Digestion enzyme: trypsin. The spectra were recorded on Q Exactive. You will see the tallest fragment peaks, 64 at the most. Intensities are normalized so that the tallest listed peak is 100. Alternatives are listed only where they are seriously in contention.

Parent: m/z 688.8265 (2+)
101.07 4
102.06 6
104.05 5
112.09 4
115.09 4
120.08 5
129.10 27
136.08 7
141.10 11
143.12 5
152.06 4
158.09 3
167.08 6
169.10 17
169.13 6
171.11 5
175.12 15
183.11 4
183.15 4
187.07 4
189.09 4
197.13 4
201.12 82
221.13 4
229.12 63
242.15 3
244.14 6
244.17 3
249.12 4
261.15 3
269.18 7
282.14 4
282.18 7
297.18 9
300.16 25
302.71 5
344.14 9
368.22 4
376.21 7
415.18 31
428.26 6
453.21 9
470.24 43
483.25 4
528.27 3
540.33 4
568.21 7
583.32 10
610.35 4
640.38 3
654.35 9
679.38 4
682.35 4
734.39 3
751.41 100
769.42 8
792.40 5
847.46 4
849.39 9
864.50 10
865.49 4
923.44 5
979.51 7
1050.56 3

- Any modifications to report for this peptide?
  Yes. On the peptide: phosphorylation on S11.

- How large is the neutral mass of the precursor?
  Result 1375.638 Da; calc: (m/z − 1.00728) × 2.

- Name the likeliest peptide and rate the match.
  DLADLPALPES(ph)R
Certainty: 0.99

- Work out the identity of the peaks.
  751.41 y7-H3PO4, 201.12 a2, 229.12 b2, 470.24 y4-H3PO4, 415.18 b4, 300.16 b3, 169.10 internal PA, 175.12 y1, 141.10 internal PA-CO, 864.50 y8-H3PO4, 583.32 y5-H3PO4, 849.39 y7, 654.35 y6-H3PO4, 568.21 y4, 979.51 y9-H3PO4, 376.21 y7-H3PO4(2+), 282.18 internal LPA, 244.14 y2-H3PO4, 102.06 immonium E, 282.14 b3-H2O, 112.09 immonium R-NH3, 187.07 internal AD, 528.27 b5, 1050.56 y10-H3PO4, 158.09 y1-NH3

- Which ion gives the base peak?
  m/z: 751.41 | Ion: y7-H3PO4 | Description: the last 7 residues (PALPESR), charge 1+ after loss of phosphoric acid